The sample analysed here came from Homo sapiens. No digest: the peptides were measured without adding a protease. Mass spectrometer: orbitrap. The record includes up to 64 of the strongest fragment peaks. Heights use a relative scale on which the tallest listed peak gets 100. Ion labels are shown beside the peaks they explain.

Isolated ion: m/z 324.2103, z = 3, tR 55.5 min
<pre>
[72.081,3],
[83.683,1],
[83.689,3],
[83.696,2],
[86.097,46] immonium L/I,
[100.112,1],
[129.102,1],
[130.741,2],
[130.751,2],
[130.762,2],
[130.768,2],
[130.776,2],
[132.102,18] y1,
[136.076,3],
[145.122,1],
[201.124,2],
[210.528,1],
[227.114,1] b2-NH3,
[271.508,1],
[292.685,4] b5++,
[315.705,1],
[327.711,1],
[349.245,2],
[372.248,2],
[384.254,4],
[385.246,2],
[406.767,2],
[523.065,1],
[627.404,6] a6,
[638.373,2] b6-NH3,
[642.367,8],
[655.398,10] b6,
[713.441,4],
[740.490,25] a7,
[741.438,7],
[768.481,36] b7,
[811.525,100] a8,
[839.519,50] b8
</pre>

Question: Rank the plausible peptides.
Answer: SRIARALAL (very likely)

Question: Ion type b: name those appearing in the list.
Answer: b5, b6, b7 and b8.